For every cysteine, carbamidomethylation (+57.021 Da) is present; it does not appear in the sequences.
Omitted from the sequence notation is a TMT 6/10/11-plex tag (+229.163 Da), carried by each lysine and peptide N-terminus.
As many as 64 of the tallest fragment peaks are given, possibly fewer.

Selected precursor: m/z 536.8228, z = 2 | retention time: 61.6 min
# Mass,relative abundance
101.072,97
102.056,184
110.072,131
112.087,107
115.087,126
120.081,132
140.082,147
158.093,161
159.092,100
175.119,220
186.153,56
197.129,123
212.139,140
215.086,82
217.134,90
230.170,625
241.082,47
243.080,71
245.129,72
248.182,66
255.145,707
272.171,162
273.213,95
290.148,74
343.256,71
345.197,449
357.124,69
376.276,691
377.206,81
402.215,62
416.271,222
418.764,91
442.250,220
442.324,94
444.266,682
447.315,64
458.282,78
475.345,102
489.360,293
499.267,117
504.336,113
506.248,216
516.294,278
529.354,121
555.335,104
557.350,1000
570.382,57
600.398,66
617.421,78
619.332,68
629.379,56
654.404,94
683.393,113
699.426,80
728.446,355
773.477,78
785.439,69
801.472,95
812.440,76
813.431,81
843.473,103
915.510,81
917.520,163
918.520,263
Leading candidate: DVIPFPR
Probability: 99%
Formula: C48[13C]4H82N11[15N]O12; Monoisotopic mass: 1071.6280 Da; Bond coverage: 6 of 6; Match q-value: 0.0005; Protein match: Asparaginyl-tRNA synthetase (Nars2, Q8BGV0); Residues: 464-470; Precursor neutral mass: 1071.631 Da; Stretches of unproven order: none
Assigned peaks: imm(R-NH3) 112.087 | imm(F) 120.081 | y1-NH3 158.093 | y1 175.119 | int(PF-CO) 217.134 | tag ion 230.170 | int(PF) 245.129 | y2-NH3 255.145 | y2 272.171 | b1 345.197 | y3-NH3 402.215 | a2 416.271 | b2 444.266 | y4-NH3 499.267 | y4 516.294 | a3 529.354 | b3 557.350 | y5 629.379 | b4 654.404 | y6 728.446 | a5 773.477 | b5 801.472

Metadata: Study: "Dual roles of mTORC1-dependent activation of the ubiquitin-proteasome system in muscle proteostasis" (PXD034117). The sample under study is from Mus musculus. Recorded for this sample: material: skeletal muscle. For digestion, trypsin was used. The instrument in this experiment was Q Exactive HF.